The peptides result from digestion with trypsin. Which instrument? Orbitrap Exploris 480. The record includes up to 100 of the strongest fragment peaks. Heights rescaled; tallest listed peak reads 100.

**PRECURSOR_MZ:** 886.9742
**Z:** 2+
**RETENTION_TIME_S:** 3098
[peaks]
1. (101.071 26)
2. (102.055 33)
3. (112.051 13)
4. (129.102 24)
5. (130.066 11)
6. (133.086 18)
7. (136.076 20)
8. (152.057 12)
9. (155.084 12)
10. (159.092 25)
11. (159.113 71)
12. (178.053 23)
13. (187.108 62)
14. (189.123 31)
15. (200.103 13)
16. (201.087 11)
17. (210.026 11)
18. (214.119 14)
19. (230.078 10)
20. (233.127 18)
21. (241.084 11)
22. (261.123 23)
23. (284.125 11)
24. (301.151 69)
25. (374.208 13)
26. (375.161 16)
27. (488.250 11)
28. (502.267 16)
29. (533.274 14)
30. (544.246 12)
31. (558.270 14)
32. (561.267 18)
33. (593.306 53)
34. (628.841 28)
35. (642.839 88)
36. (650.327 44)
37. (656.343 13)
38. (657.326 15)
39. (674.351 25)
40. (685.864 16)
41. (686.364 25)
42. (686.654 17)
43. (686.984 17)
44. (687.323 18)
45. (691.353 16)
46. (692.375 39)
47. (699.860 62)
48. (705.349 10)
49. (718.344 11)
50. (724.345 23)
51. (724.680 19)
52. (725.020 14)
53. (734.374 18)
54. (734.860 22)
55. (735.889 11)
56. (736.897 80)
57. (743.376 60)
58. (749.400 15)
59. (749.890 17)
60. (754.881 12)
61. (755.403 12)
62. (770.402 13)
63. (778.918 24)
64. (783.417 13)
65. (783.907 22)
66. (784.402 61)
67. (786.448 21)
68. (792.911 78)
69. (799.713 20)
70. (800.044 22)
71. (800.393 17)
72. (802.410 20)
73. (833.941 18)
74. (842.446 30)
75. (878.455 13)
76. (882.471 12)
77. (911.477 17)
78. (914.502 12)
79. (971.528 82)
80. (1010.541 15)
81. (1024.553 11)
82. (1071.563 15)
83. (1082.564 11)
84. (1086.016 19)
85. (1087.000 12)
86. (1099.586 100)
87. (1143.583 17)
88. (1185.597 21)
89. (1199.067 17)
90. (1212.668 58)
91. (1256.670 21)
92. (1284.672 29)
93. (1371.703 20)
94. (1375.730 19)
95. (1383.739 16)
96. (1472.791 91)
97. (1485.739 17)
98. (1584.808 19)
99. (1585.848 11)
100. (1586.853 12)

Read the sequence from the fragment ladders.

With m/z 886.9742 and charge 2+, the precursor has a neutral mass of 1771.934 Da.

y ions in order from the C-terminus, measured from water plus a proton (19.018):
y2 189.123: +170.105 = a gap consistent with A + V, or G + L/I
y? 786.448: +597.325 = an open gap
y? 914.502: +128.054 = Q
y? 971.528: +57.026 = G
y? 1099.586: +128.058 = Q
y? 1212.668: +113.082 = L/I
y? 1375.730: +163.062 = Y
y? 1472.791: +97.061 = P
The last y ion falls 300.15 short of MH+, which corresponds to an open gap

The b ladder begins at 1.007 (a proton) and is read from the N-terminus:
b2 187.108: +186.101 = a gap consistent with S + V
b3 301.151: +114.043 = N
b5 561.267: +260.116 = a gap consistent with L/I + M(+15.99), or P + Y
b6 674.351: +113.084 = L/I
b7 802.410: +128.059 = Q
b? 1143.583: +341.173 = an open gap
b? 1256.670: +113.087 = L/I
b? 1371.703: +115.033 = D
b? 1485.739: +114.036 = N
b? 1584.808: +99.069 = V
Delta mass, final b ion to full peptide (MH+ minus water): 170.12 = a gap consistent with A + V, or G + L/I

Across the two ladders, b 1143.583 to the complement of y 786.448: 156.08 = R

Partial sequence: {186.101}NPYLQGQRLDNV{170.105}. L stands for leucine or isoleucine, which have the same mass.

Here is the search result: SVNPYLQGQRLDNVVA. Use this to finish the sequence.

SV accounts for the 186.101 gap (calc. 186.100).
VA accounts for the 170.105 gap (calc. 170.106).
Total: 1771.922 Da calculated, 1771.934 Da from the precursor.

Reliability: 99%
Labelled peaks:
mz,ion
101.071,Q immonium
136.076,Y immonium
159.113,a2
187.108,b2
189.123,y2
214.119,int(VN)
230.078,int(DN)
233.127,int(PY-CO)
261.123,int(PY)
284.125,b3-NH3
301.151,b3
374.208,int(PYL)
488.250,int(NPYL)
502.267,int(PYLQ)
533.274,a5
544.246,b5-NH3
561.267,b5
628.841,b11^2
656.343,b6-H2O
657.326,b6-NH3
674.351,b6
734.374,b13-H2O^2
734.860,b13-NH3^2
736.897,y13^2
743.376,b13^2
783.907,b14-H2O^2
784.402,b7-H2O
786.448,y7
792.911,b14^2
802.410,b7
842.446,b15^2
878.455,precursor-NH3^2
914.502,y8
971.528,y9
1082.564,y10-NH3
1099.586,y10
1143.583,b10
1212.668,y11
1256.670,b11
1371.703,b12
1375.730,y12
1472.791,y13
1485.739,b13
1584.808,b14